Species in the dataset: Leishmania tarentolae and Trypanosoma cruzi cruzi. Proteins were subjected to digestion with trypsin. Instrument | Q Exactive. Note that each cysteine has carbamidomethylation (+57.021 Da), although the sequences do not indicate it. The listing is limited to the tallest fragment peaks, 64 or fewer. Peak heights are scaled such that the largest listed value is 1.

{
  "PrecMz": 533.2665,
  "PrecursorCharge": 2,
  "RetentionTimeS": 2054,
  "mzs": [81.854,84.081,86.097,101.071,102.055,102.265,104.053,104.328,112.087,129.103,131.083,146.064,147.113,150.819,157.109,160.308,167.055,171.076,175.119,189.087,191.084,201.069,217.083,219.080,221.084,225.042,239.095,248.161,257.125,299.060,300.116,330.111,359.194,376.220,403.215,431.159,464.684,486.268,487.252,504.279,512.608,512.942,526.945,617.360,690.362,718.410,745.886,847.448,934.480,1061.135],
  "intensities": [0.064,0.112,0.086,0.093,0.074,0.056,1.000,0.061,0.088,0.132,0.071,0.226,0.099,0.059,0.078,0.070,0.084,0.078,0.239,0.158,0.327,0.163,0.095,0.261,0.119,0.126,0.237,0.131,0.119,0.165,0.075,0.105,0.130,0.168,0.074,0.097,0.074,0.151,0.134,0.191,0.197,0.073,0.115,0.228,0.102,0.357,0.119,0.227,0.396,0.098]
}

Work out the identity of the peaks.
147.11 = y1; 248.16 = y2; 376.22 = y3; 504.28 = y4; 617.36 = y5; 718.41 = y6; 847.45 = y7; 934.48 = y8; 219.08 = b2; 129.10 = y1-H2O; 359.19 = y3-NH3; 486.27 = y4-H2O; 487.25 = y4-NH3; 201.07 = b2-H2O; 330.11 = b3-H2O; 431.16 = b4-H2O; 191.08 = a2; 189.09 = int. SE-CO; 217.08 = int. SE; 257.13 = int. QQ; 84.08 = imm K-NH3; 86.10 = imm L/I; 101.07 = imm Q; 102.06 = imm E; 104.05 = imm M

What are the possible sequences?
MSETIQQTK
Certainty: very high